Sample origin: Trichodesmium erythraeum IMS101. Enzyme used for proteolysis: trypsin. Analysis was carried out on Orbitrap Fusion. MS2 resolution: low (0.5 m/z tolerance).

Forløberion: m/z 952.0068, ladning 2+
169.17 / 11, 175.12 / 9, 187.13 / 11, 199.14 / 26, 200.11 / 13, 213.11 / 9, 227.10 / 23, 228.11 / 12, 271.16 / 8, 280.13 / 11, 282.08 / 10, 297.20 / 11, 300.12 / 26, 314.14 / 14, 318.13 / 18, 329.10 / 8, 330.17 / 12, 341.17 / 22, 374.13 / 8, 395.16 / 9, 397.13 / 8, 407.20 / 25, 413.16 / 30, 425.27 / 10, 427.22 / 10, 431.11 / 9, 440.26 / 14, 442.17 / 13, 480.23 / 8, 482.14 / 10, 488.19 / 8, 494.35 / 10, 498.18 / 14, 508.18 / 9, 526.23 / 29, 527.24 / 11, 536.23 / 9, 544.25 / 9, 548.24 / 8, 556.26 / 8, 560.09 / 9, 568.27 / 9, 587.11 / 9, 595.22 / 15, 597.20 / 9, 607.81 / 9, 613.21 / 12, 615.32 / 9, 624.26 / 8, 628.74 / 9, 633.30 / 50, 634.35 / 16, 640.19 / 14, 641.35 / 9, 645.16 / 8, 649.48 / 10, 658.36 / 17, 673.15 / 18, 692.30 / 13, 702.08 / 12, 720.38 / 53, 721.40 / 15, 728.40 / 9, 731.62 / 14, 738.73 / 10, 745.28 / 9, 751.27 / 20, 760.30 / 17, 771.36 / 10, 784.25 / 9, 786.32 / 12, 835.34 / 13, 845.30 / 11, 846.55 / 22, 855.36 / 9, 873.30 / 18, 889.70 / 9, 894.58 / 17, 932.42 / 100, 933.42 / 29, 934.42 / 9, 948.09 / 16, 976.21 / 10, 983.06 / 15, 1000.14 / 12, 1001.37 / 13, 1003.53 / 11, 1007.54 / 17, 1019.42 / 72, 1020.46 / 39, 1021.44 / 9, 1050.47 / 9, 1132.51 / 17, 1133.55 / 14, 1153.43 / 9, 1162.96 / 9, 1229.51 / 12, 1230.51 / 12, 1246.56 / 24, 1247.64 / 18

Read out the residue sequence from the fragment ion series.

In neutral form, the 2+ precursor at m/z 952.0068 has a mass of 1901.999 Da.

y ions, from the C-terminus, starting at water plus a proton (19.018):
y 407.20: +388.18 = a gap (residues unknown)
y 536.23: +129.03 = E
y 633.30: +97.07 = P
y 720.38: +87.08 = S
y 835.34: +114.96 = D
y 932.42: +97.08 = P
y 1019.42: +87.00 = S
y 1132.51: +113.09 = L/I
y 1246.56: +114.05 = N
Delta (MH+ - last y): 656.45 = a gap (residues unknown)

From the N-terminus, the b series, with one proton (1.007) as its origin:
b2 227.10: +226.09 = tentatively E + P, or L/I + L/I, order unknown
b3 314.14: +87.04 = S
b5 544.25: +230.11 = tentatively D + D, or E + T, or M + V, order unknown
b7 771.36: +227.11 = tentatively A + R, or K/Q + V, or L/I + N, order unknown

Joining the ladders at b 544.25 and y 1246.56: 113.20 = L/I

These steps get as far as (226.09 Da)S(230.11 Da)LNLSPDSPE(388.18 Da), leaving the gaps open. L is written for L/I.

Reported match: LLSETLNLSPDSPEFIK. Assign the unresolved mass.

226.09 = LL (calculated 226.168)
230.11 = ET (calculated 230.090)
388.18 = FIK (calculated 388.247)
The whole peptide comes to 1901.999 Da, against 1901.999 measured.

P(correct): 0.99
Labelled peaks:
932.42  y8
1019.42  y9
720.38  y6
633.30  y5
1020.46  y9 iso1
933.42  y8 iso1
526.23  b5-H2O
199.14  a2
407.20  y3
1246.56  y11
227.10  b2
1247.64  y11 iso1
1132.51  y10
634.35  y5 iso1
721.40  y6 iso1
314.14  b3
1133.55  y10 iso1
835.34  y7
1229.51  y11-NH3
1230.51  y11-NH3 iso1
527.24  b5-H2O iso1
771.36  b7
425.27  b4-H2O
544.25  b5
536.23  y4